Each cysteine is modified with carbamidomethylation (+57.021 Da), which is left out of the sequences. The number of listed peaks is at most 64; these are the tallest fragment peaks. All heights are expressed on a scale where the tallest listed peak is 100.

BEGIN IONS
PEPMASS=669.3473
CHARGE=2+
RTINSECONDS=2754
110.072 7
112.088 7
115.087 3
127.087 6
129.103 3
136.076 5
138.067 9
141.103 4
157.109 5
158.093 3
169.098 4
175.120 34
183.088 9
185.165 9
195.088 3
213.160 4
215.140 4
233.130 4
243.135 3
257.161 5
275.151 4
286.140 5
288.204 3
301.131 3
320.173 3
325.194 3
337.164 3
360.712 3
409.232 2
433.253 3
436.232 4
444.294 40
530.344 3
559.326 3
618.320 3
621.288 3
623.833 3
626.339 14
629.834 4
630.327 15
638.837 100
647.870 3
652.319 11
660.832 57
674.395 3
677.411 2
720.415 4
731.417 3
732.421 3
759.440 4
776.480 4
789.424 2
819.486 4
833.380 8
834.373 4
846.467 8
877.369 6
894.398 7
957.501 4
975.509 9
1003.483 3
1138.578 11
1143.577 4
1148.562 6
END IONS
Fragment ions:
175.120: y1
444.294: y4
559.326: y5
759.440: y7
846.467: y8
975.509: y9
1138.578: y10
894.398: b7
157.109: y1-H2O
158.093: y1-NH3
257.161: y2-NH3
957.501: y9-H2O
877.369: b7-NH3
660.832: prec-NH3^2
286.140: int IDG
112.088: imm. R-NH3
136.076: imm. Y
Potential peptides:
1. [Carbamyl]-RYESSIDGLVR, 85%
Molecular formula: C56H92N18O20 | Matched intensity: 41% | Protein match: 5-formaminoimidazole-4-carboxamide-1-(beta)-D-ribofuranosyl 5'-monophosphate synthetase (purP, Q6LXH8) | Organism: Methanococcus maripaludis | Measured neutral mass: 1336.680 Da | Order not shown by the fragments: S5-I6, G8-V10

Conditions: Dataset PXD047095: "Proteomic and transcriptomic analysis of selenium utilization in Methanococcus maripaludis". Taxon: Methanococcus maripaludis. The sample: strain: JJ (DSM 2067); genome: CP026606; material: cells; medium: McSe medium. The digesting enzyme was trypsin. Fragmentation: HCD; instrument: Q Exactive.